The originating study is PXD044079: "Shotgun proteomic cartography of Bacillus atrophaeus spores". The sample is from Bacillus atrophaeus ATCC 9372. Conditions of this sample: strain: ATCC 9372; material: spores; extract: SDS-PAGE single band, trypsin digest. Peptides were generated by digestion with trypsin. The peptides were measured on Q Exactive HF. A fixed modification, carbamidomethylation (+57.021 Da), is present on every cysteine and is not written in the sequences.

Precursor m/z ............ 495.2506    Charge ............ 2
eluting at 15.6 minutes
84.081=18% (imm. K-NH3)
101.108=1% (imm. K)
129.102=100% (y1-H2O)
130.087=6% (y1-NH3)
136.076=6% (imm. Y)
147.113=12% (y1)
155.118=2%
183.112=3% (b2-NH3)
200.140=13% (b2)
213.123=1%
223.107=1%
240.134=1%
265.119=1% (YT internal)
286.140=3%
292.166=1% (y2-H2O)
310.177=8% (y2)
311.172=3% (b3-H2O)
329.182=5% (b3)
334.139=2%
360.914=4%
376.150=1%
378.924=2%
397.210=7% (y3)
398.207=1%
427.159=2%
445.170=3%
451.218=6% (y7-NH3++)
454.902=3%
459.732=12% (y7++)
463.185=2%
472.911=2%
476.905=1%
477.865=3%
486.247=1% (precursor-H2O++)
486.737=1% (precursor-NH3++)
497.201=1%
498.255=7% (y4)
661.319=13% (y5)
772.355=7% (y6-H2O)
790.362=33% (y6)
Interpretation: AKEYTSYK
Chance of being right: 0.99
Mods: none | Chemical formula: C45H68N10O15 | Theoretical neutral mass: 988.4866 Da | Precursor mass error: +0.1 ppm | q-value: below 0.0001 | Observed mass: 988.487 Da | Order not shown by the fragments: none